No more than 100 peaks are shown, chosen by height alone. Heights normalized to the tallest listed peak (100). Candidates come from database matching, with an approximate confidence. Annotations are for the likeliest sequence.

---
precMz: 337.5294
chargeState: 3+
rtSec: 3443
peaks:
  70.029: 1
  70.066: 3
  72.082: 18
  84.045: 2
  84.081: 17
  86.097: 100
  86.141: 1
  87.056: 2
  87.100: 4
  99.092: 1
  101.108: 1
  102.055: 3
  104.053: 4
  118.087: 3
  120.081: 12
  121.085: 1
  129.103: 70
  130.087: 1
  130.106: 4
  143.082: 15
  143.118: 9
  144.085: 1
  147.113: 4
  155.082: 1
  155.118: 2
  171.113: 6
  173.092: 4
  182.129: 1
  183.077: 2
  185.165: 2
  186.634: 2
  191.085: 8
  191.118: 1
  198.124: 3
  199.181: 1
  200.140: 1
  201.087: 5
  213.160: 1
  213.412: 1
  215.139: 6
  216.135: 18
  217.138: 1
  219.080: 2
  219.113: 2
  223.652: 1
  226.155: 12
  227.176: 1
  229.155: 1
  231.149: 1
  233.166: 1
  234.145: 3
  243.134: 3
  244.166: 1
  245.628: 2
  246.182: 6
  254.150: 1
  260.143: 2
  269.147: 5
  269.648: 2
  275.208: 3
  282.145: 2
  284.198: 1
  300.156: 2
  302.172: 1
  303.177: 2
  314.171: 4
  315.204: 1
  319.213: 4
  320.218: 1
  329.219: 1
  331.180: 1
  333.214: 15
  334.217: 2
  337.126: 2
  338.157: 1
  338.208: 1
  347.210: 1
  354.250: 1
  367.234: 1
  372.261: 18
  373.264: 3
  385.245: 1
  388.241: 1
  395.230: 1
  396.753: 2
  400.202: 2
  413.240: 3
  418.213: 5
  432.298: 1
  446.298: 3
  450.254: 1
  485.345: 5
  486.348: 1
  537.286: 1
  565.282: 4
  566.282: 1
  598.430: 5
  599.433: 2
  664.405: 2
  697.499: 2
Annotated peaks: 72.082: imm(V), 84.081: imm(K-NH3), 86.097: imm(L/I), 87.100: imm(L/I) M+1, 101.108: imm(K), 104.053: imm(M), 118.087: y1, 120.081: imm(F), 121.085: imm(F) M+1, 191.085: a2, 191.118: internal AF-CO, 198.124: internal SK-H2O, 200.140: internal KA, 215.139: y4-NH3++, 216.135: internal SK, 217.138: internal SK M+1, 219.080: b2, 219.113: internal AF, 223.652: y4++, 229.155: y2-NH3, 246.182: y2, 260.143: internal MK, 315.204: y3-H2O, 329.219: internal ISK, 331.180: internal MKA, 333.214: y3, 334.217: y3 M+1, 347.210: internal KAF, 388.241: y7-NH3++, 396.753: y7++, 400.202: b4-H2O, 418.213: b4, 446.298: y4, 537.286: a5, 565.282: b5, 566.282: b5 M+1, 664.405: y6
Putative peptide: SMKAFISKV
Certainty: 99%
Runners-up: -
Elemental formula: C46H79N11O12S
Theoretical neutral mass: 1009.5630 Da
Cleavages seen: 7 of 8
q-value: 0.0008
Source protein: Protein ecdysoneless homolog (ECD, O95905)
Location: 456-464
Taxon: Homo sapiens
Neutral mass: 1009.566 Da
Order not shown by the fragments: S1-M2

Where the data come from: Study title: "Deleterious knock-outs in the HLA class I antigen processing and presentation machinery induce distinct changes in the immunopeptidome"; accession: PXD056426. The sample under study is from Homo sapiens. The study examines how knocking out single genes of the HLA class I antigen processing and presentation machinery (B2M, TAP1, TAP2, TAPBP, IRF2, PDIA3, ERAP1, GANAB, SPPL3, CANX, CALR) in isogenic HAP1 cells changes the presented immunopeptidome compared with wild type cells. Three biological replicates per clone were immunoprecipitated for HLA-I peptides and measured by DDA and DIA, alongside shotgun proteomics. Experimental condition: strain: HAP1; material: cultured cells; extract: HLA class I immunopeptides (W6/32 immunoprecipitation). Was there a digestion step? No, the peptides were measured without protease treatment. Measured on Q Exactive HF (HCD).